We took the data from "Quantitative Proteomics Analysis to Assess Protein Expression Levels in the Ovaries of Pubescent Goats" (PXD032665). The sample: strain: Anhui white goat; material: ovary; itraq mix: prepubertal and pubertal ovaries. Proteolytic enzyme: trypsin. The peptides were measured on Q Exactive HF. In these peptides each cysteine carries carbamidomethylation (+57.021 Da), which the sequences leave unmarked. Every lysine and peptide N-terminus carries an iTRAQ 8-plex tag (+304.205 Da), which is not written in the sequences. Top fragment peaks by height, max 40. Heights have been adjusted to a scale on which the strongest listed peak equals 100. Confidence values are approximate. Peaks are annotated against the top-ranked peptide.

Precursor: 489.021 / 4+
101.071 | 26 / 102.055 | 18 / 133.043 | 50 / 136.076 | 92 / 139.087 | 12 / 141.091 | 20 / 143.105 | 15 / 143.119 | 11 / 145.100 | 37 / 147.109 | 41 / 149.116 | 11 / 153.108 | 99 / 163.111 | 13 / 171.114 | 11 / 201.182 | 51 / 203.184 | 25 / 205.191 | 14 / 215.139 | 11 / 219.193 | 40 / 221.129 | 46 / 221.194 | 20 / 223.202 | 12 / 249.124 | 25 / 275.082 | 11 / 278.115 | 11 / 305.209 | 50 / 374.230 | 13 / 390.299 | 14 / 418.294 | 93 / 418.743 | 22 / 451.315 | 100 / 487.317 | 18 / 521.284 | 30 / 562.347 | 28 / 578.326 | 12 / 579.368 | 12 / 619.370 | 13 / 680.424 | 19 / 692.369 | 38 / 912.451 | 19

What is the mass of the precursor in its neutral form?
Neutral mass = 4 × (m/z − 1.00728) = 1952.055 Da.

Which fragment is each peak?
y1 +K (451.315), y2 +Q (579.368), y3 +T (680.424), b1 +I (418.294), b2 +C (578.326), b3 +N (692.369), b5 +YG (912.451), y2-17 (562.347), a1 (390.299), imm. Q (101.071), imm. C(cam) (133.043), imm. Y (136.076), tag ion (305.209)

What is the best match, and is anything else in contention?
ICNYGLTFTQK
Chance of being right: 0.99

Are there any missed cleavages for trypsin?
There are none.

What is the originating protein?
Non-selective voltage-gated ion channel VDAC3 (VDAC3, A0A452FFW1), residues 64 to 74; it is shared, with other genes numbering 2.

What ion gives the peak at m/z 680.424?
For m/z 680.424, the assignment is y3: the last 3 residues (TQK), charge 1+.

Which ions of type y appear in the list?
y1, y2 and y3.